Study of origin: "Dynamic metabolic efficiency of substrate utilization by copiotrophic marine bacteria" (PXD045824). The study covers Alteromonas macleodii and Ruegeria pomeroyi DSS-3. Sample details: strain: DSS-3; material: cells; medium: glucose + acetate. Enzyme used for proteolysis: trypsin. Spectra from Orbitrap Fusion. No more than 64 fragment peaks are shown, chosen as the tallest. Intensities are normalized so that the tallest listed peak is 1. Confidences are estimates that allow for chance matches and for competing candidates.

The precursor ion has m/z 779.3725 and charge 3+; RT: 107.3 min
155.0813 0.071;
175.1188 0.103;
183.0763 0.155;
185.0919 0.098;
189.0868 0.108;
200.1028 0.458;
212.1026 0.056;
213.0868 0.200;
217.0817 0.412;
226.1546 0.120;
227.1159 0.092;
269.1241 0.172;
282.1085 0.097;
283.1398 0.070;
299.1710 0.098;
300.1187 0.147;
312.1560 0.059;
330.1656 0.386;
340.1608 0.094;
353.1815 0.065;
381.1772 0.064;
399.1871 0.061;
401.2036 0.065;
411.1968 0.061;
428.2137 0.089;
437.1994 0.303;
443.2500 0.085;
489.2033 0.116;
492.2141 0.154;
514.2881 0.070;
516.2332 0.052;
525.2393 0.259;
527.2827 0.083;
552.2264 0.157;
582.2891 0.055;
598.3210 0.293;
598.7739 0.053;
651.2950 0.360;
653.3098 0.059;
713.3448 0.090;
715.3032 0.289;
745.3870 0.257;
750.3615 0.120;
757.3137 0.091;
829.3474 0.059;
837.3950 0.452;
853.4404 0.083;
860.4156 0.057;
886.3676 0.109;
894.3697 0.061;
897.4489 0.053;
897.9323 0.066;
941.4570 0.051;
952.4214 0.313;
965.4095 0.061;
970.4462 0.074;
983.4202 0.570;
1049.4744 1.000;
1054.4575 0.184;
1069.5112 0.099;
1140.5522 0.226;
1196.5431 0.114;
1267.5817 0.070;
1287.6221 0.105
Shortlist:
1) AQVEDPKSDVAFPDSVVDMMR, probability 0.90
Chemical formula: C99H158N26O35S2
Error: +5.7 ppm
Peak labels:
155.0813 0.071 (?);
175.1188 0.103 (y1);
183.0763 0.155 (b2-17);
185.0919 0.098 (internal DP-28);
189.0868 0.108 (?);
200.1028 0.458 (b2);
212.1026 0.056 (?);
213.0868 0.200 (internal DP);
217.0817 0.412 (?);
226.1546 0.120 (internal PK);
227.1159 0.092 (?);
269.1241 0.172 (?);
282.1085 0.097 (internal PDS-18);
283.1398 0.070 (?);
299.1710 0.098 (b3);
300.1187 0.147 (internal PDS);
312.1560 0.059 (?);
330.1656 0.386 (?);
340.1608 0.094 (?);
353.1815 0.065 (?);
381.1772 0.064 (?);
399.1871 0.061 (internal PDSV);
401.2036 0.065 (internal DSVV);
411.1968 0.061 (?);
428.2137 0.089 (b4);
437.1994 0.303 (y3);
443.2500 0.085 (?);
489.2033 0.116 (?);
492.2141 0.154 (?);
514.2881 0.070 (?);
516.2332 0.052 (y9-18(2+));
525.2393 0.259 (y9(2+));
527.2827 0.083 (internal PKSDV);
552.2264 0.157 (y4);
582.2891 0.055 (?);
598.3210 0.293 (internal PKSDVA);
598.7739 0.053 (y10(2+));
651.2950 0.360 (y5);
653.3098 0.059 (?);
713.3448 0.090 (?);
715.3032 0.289 (?);
745.3870 0.257 (?);
750.3615 0.120 (y6);
757.3137 0.091 (?);
829.3474 0.059 (?);
837.3950 0.452 (y7);
853.4404 0.083 (?);
860.4156 0.057 (?);
886.3676 0.109 (?);
894.3697 0.061 (?);
897.4489 0.053 (?);
897.9323 0.066 (?);
941.4570 0.051 (?);
952.4214 0.313 (y8);
965.4095 0.061 (?);
970.4462 0.074 (b9);
983.4202 0.570 (?);
1049.4744 1.000 (y9);
1054.4575 0.184 (?);
1069.5112 0.099 (b10);
1140.5522 0.226 (b11);
1196.5431 0.114 (y10);
1267.5817 0.070 (y11);
1287.6221 0.105 (b12)